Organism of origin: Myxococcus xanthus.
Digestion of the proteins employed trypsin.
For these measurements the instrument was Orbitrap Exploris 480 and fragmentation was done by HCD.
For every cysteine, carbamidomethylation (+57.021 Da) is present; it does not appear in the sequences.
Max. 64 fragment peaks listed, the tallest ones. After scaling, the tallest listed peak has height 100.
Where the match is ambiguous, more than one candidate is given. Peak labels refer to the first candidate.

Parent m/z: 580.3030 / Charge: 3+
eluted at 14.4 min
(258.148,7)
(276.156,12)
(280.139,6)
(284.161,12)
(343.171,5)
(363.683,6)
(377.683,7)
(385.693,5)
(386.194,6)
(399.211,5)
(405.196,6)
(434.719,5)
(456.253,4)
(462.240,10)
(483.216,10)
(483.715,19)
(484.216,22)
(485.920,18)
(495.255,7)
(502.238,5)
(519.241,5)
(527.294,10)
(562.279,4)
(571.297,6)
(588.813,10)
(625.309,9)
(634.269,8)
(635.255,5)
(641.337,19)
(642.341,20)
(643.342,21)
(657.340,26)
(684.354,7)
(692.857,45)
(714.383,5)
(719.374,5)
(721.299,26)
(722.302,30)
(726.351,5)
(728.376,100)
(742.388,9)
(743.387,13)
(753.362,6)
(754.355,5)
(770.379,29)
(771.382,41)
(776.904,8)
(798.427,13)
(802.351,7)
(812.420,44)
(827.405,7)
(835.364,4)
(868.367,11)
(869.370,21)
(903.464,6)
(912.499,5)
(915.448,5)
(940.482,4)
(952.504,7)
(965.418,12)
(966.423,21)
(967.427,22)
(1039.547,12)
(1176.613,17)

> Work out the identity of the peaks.
280.139 int. HAA | 284.161 y3 | 363.683 b7++ | 399.211 b4 | 405.196 b8-H2O++ | 462.240 b9-NH3++ | 588.813 b11++ | 625.309 b6 | 657.340 b12++ | 684.354 b13-NH3++ | 692.857 b13++ | 719.374 b14-H2O++ | 726.351 b7 | 728.376 b14++ | 776.904 b15++ | 812.420 b16++ | 827.405 b8 | 912.499 y9 | 940.482 b9 | 1039.547 b10 | 1176.613 b11

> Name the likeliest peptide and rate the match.
RGQGPETTIVHHAAPAP [very high]

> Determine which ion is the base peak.
Ion b14++ is the peak at m/z 728.376: the first 14 residues (RGQGPETTIVHHAA), charge 2+.

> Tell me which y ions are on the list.
y3 and y9.

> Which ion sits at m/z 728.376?
The ion at m/z 728.376 is b14++, corresponding to the first 14 residues (RGQGPETTIVHHAA), charge 2+.

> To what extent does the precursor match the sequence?
Theory gives m/z 580.3043; the error is then -2.2 ppm.